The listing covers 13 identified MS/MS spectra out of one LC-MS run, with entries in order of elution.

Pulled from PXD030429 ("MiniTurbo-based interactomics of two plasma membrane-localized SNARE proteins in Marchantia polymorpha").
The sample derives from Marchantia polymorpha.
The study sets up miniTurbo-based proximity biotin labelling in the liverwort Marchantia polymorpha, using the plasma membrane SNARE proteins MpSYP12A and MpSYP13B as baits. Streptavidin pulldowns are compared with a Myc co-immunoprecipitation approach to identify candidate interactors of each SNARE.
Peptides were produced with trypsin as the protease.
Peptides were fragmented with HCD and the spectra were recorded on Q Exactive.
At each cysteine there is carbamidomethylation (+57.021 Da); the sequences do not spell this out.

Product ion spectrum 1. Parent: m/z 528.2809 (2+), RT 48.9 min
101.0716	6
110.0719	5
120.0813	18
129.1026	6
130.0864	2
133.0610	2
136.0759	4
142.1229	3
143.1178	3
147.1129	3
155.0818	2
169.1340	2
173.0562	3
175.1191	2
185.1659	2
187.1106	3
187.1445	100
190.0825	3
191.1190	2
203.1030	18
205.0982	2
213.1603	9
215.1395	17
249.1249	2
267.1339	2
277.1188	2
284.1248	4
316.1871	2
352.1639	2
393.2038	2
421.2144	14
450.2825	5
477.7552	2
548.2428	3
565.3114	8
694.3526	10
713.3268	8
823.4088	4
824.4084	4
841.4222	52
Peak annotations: imm(F) at 120.0813; y1-18 at 129.1026; y1-17 at 130.0864; y1 at 147.1129; a2 at 187.1445; b2 at 215.1395; int FE-28 at 249.1249; int FE at 277.1188; y6^2 at 421.2144; y3 at 450.2825; y7^2 at 477.7552; int FEDR at 548.2428; y4 at 565.3114; y5 at 694.3526; y6-18 at 823.4088; y6-18 13C at 824.4084; y6 at 841.4222
Best hit: TIFEDRFK
Certainty: firm, 99%

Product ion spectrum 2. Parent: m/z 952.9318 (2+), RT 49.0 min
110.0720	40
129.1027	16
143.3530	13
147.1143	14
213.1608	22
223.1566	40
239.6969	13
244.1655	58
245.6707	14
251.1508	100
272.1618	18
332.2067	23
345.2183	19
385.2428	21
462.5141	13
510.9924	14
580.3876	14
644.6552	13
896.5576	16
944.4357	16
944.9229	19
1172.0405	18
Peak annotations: imm(H) at 110.0720; y1-18 at 129.1027; y1 at 147.1143; int LV at 213.1608; a2 at 223.1566; y2 at 244.1655; b2 at 251.1508; b3-18 at 332.2067; y3 at 345.2183; parent-17^2 at 944.4357
Best hit: HLVNNGNEYCMEVTPK
Certainty: good, 90%

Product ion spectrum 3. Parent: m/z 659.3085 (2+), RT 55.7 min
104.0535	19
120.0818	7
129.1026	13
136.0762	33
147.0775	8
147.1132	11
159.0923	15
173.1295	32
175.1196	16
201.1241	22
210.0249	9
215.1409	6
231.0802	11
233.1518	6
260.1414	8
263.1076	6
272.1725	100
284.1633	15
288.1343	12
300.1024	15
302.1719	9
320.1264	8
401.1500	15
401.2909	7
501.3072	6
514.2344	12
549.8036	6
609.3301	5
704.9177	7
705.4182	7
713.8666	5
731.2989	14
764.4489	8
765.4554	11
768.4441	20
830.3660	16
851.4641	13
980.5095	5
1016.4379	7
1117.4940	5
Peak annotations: imm(W) at 159.0923; a2 at 173.1295; y1 at 175.1196; b2 at 201.1241; int LT at 215.1409; int TW-28 at 260.1414; y2 at 272.1725; b3-18 at 284.1633; int TW at 288.1343; b3 at 302.1719; y6 at 731.2989; y7 at 830.3660; y8 at 1016.4379; y9 at 1117.4940
Best hit: SLTWVDNDDPR
Certainty: firm, 99%

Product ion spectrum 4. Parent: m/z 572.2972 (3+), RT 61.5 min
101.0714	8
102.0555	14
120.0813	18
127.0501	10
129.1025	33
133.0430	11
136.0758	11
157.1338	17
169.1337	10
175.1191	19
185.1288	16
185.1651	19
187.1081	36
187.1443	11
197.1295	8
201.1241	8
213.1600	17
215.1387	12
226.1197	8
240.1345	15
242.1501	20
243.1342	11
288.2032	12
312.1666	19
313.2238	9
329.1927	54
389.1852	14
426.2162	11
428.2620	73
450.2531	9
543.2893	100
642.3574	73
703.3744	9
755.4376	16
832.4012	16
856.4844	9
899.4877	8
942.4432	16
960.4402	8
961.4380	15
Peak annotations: a1 at 102.0555; imm(C(cam)) at 133.0430; int VP-28 at 169.1337; y1 at 175.1191; int LV-28 at 185.1651; int TL-28 at 187.1443; int VP at 197.1295; int LV at 213.1600; int TL at 215.1387; b2-18 at 240.1345; int LE at 243.1342; y3-17 at 312.1666; y3 at 329.1927; y4 at 428.2620; y5 at 543.2893; b6 at 642.3574; y7 at 755.4376; y8 at 856.4844; b9-18 at 942.4432; b9 at 960.4402
Best hit: EKLEAAGCTLVDVPGR
Certainty: good, 90%

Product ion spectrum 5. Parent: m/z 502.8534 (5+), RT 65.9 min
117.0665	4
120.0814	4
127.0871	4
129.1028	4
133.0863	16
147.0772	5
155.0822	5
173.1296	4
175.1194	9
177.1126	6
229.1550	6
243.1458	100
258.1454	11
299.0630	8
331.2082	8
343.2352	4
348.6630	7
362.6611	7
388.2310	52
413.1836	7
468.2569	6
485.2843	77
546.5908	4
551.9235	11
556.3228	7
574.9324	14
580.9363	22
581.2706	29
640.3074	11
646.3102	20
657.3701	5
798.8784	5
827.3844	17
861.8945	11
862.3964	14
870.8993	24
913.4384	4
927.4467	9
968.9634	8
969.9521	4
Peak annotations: a2 at 117.0665; int PG-28 at 127.0871; int PG at 155.0822; y1 at 175.1194; y5^2 at 243.1458; y3 at 331.2082; b8^2 at 362.6611; y4 at 388.2310; b9^2 at 413.1836; y5-17 at 468.2569; y5 at 485.2843; b16^3 at 551.9235; y6 at 556.3228; b17^3 at 580.9363; b17^3 13C at 581.2706; y7 at 657.3701; b16^2 at 827.3844; b17-18^2 at 861.8945; b17-18^2 13C at 862.3964; b17^2 at 870.8993; b18^2 at 927.4467; b19-18^2 at 968.9634
Best hit: GSDGRGGHTSEDRLLDSLTAPGGVR
Certainty: good, 90%

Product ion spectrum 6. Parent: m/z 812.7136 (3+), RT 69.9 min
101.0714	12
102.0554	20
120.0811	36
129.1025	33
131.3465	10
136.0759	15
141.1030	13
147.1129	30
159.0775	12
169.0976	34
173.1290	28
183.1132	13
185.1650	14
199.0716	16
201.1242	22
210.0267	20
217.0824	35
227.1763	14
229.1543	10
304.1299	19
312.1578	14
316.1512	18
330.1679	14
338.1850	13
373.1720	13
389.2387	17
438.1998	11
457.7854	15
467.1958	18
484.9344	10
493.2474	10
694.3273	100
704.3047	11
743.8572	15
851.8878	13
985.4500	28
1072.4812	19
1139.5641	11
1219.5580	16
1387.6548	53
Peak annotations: imm(E) at 102.0554; imm(F) at 120.0811; y1-18 at 129.1025; int PA-28 at 141.1030; y1 at 147.1129; int TG at 159.0775; int PA at 169.0976; a2 at 173.1290; b2-18 at 183.1132; int SE-18 at 199.0716; b2 at 201.1242; int SE at 217.0824; b3-18 at 312.1578; int VSE at 316.1512; b3 at 330.1679; int GVSE at 373.1720; y3 at 389.2387; y13^2 at 694.3273; y14^2 at 743.8572; y16^2 at 851.8878; y9 at 985.4500; y10 at 1072.4812; y11 at 1219.5580; y13 at 1387.6548
Best hit: LSEM(+15.99)TGVSEVPAFSSDAHADLEK
Certainty: good, 90%

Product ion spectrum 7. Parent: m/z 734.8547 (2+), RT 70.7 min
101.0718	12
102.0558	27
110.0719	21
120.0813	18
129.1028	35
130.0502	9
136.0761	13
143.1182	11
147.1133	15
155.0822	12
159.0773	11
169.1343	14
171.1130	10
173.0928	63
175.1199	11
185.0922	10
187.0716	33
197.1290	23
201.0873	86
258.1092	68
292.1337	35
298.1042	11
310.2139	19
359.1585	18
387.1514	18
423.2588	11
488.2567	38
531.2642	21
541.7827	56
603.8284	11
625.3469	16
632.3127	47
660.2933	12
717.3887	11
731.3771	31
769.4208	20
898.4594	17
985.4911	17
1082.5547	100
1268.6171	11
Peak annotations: imm(E) at 102.0558; imm(F) at 120.0813; y1-18 at 129.1028; imm(Y) at 136.0761; y1 at 147.1133; int EG-28 at 159.0773; a2 at 173.0928; int PS at 185.0922; int EG at 187.0716; b2 at 201.0873; b3 at 258.1092; a4 at 359.1585; b4 at 387.1514; y3 at 423.2588; y10^2 at 541.7827; y7 at 769.4208; y8 at 898.4594; y9 at 985.4911; y10 at 1082.5547; y12 at 1268.6171
Best hit: AEGEPSEGFAAYIK
Certainty: firm, 99%

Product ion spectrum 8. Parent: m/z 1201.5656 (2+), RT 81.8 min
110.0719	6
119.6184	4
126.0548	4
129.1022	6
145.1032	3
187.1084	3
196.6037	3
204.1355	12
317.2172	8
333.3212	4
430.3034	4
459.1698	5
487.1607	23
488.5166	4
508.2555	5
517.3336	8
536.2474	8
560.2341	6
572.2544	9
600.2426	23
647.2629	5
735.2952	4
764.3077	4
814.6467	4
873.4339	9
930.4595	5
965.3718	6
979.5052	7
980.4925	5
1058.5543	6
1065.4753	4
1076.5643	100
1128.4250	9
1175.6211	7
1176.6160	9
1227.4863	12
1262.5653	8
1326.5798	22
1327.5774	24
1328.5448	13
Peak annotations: imm(H) at 110.0719; y1-18 at 129.1022; y2-17 at 187.1084; y2 at 204.1355; y3 at 317.2172; y4 at 430.3034; b4 at 487.1607; y5 at 517.3336; b5-64 at 536.2474; int PPSYD at 560.2341; b5 at 600.2426; int PPSYDS at 647.2629; b8 at 965.3718; y9 at 979.5052; y10-18 at 1058.5543; y10 at 1076.5643; b9 at 1128.4250; y11 at 1175.6211; y11 13C at 1176.6160; b10 at 1227.4863; b11-64 at 1262.5653; b11 at 1326.5798; b11 13C at 1327.5774
Best hit: M(+15.99)DSHIYSDYVVPPSYDSLLGK
Certainty: firm, 98%

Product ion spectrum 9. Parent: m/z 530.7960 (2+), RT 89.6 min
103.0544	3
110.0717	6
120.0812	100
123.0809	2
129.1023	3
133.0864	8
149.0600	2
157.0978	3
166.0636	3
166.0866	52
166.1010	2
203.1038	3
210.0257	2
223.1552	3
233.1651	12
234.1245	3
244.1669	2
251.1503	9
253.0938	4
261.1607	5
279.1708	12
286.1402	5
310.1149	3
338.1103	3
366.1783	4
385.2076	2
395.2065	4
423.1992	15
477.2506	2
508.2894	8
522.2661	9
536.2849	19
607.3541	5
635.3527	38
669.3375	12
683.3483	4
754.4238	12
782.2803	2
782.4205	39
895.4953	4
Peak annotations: imm(H) at 110.0717; imm(F) at 120.0812; y1 at 166.0866; a2 at 223.1552; b2 at 251.1503; int HD at 253.0938; y2-18 at 261.1607; y2 at 279.1708; int DGI at 286.1402; int HDG at 310.1149; b3 at 366.1783; int DGIV at 385.2076; a4 at 395.2065; b4 at 423.1992; a5 at 508.2894; b5 at 536.2849; a6 at 607.3541; b6 at 635.3527; a7 at 754.4238; b7 at 782.4205
Best hit: IHDGIVFIF
Certainty: firm, 99%

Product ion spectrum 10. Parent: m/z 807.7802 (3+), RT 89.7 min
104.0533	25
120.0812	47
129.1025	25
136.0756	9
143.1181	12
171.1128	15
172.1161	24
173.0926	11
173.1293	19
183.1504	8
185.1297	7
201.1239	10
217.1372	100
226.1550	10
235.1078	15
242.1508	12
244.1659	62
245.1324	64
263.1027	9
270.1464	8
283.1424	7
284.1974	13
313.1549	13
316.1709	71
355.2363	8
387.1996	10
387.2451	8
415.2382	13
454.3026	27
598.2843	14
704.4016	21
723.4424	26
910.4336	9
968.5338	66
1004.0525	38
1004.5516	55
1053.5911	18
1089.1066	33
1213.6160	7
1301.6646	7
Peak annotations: imm(M) at 104.0533; imm(F) at 120.0812; y1-18 at 129.1025; int AV-28 at 143.1181; int AV at 171.1128; int AT at 173.0926; int LA at 185.1297; a2 at 217.1372; y2-18 at 226.1550; int AVA at 242.1508; y2 at 244.1659; b2 at 245.1324; int PAT at 270.1464; int APN at 283.1424; int LAV at 284.1974; b3 at 316.1709; int LAVA at 355.2363; a4 at 387.2451; b4 at 415.2382; y4 at 454.3026; y7 at 723.4424; y17^2 at 968.5338; y18^2 at 1004.0525; y18^2 13C at 1004.5516; y19^2 at 1053.5911; y20^2 at 1089.1066
Best hit: MLAVAPNLFRVDELEPATPLPK
Certainty: good, 90%

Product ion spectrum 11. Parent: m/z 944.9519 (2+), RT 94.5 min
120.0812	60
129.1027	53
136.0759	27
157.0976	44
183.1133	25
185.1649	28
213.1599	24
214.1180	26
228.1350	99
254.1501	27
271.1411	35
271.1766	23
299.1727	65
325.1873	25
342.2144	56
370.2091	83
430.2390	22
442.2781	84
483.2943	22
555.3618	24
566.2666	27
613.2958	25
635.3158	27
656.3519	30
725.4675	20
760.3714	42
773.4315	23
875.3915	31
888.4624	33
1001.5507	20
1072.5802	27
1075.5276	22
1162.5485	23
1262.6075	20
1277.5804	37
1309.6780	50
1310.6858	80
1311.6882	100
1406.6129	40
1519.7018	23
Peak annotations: imm(F) at 120.0812; a2 at 129.1027; b2 at 157.0976; int AAA at 214.1180; b3 at 228.1350; a4 at 271.1766; b4 at 299.1727; a5 at 342.2144; b5 at 370.2091; b6 at 483.2943; y5 at 613.2958; y6 at 760.3714; y7 at 875.3915; y9 at 1075.5276; y10 at 1162.5485; y11 at 1277.5804; y12 at 1406.6129; y13 at 1519.7018
Best hit: GVAAAIEDSSIDFGDFFK
Certainty: firm, 99%

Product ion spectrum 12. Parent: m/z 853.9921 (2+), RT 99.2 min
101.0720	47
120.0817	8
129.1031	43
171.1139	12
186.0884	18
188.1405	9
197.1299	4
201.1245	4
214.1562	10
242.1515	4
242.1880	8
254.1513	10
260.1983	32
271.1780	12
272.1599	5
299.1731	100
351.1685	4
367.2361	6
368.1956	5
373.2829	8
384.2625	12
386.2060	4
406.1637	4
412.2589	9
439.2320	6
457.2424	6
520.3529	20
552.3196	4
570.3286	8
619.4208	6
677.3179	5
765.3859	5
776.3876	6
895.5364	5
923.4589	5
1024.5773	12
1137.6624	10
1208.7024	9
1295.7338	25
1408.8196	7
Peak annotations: imm(Q) at 101.0720; imm(F) at 120.0817; b2 at 171.1139; int GQ at 186.0884; int IS at 201.1245; int QI-28 at 214.1562; int QI at 242.1515; y2-18 at 242.1880; int ISA-18 at 254.1513; y2 at 260.1983; a3 at 271.1780; int ISA at 272.1599; b3 at 299.1731; y3 at 373.2829; a4 at 384.2625; int GQIS at 386.2060; int EEF at 406.1637; b4 at 412.2589; y4 at 520.3529; b6-18 at 552.3196; b6 at 570.3286; y5 at 619.4208; y7 at 895.5364; y8 at 1024.5773; y9 at 1137.6624; y10 at 1208.7024; y11 at 1295.7338; y12 at 1408.8196
Best hit: IGQISAIEEFVFLKL
Certainty: firm, 99%

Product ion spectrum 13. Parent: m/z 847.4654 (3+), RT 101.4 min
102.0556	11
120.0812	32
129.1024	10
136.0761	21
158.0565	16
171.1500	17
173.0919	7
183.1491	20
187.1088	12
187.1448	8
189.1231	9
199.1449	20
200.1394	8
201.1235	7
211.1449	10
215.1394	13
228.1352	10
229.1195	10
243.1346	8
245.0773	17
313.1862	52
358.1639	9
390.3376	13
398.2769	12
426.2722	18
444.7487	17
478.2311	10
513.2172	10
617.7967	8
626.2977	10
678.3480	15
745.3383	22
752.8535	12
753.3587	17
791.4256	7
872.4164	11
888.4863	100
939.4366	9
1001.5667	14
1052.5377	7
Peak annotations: imm(E) at 102.0556; y1-18 at 129.1024; a2 at 171.1500; int IP-28 at 183.1491; int TI-28 at 187.1448; b2 at 199.1449; y2-18 at 200.1394; y2-17 at 201.1235; int IP at 211.1449; int TI at 215.1394; int NI at 228.1352; int LD at 229.1195; int EL at 243.1346; int DE at 245.0773; b3 at 313.1862; a4 at 398.2769; b4 at 426.2722; y8^2 at 444.7487; y4 at 478.2311; y6 at 678.3480; y7 at 791.4256; y8 at 888.4863; y9 at 1001.5667; b10-17 at 1052.5377
Best hit: VVNIPNSMTILDELLPISIEMAK
Certainty: good, 90%